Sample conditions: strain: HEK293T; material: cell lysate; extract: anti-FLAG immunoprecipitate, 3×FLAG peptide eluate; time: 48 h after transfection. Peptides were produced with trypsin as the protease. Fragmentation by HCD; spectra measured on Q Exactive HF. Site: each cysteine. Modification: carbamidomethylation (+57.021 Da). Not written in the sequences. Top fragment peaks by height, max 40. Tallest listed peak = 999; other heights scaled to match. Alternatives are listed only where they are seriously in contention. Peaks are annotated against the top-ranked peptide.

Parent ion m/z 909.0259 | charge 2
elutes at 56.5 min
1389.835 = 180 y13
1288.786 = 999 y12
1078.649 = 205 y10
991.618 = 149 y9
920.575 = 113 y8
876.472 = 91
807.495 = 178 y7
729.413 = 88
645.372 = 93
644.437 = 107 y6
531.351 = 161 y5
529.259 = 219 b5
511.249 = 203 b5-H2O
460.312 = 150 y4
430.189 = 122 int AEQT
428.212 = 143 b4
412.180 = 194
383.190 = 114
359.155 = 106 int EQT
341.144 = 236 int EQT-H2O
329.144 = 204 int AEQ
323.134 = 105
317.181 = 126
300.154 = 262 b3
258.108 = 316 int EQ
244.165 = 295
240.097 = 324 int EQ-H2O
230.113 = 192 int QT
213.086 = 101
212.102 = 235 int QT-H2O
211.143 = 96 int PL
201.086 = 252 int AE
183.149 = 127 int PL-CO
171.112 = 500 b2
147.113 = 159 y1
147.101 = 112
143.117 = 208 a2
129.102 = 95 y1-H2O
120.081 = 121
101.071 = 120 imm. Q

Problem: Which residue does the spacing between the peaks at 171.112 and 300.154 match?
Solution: Taking the difference yields 129.042, in agreement with glutamate (E), residue mass 129.043.

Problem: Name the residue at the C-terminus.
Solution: Lysine [K].

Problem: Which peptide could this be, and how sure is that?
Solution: VAEQTPLSALYLASLIK
Est. probability: 99%